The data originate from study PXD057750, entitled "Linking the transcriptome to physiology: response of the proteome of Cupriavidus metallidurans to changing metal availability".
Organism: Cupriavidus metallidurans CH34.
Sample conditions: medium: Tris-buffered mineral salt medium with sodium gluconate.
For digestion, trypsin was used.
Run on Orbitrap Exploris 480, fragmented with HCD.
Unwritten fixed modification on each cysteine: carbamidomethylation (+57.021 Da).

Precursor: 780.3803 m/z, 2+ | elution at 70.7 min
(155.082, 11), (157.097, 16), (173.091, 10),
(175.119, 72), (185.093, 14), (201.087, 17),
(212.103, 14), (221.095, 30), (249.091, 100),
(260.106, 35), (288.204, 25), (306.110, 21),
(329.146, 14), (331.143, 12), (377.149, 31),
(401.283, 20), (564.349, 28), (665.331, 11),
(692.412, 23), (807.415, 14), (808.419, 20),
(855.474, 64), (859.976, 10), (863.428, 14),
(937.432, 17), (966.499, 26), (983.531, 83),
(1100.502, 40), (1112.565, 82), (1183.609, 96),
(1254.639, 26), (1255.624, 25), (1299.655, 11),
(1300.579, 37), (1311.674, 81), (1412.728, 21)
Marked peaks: y1 +R 175.119; y2 +L 288.204; y3 +I 401.283; y4 +Y 564.349; y5 +Q 692.412; y6 +Y 855.474; y7 +Q 983.531; y8 +E 1112.565; y9 +A 1183.609; y10 +A 1254.639; y11 +G 1311.674; y12 +T 1412.728; b2 +M(ox)T 249.091; b3 +G 306.110; b4 +A 377.149; y7-NH3 966.499; b2-CH4SO 185.093; a2 221.095; internal AE-CO 173.091; internal AE 201.087; internal AEQ 329.146
Peptide: M(ox)TGAAEQYQYILR
Confidence: 99%
Mods: oxidation on M1
Formula: C68H106N18O22S
Calculated monoisotopic mass: 1558.7450 Da
Error: +0.7 ppm
Share of listed intensity explained: 75%
Protein's organism: Cupriavidus metallidurans
Measured neutral mass: 1558.746 Da
Order not fixed by the main ion series: none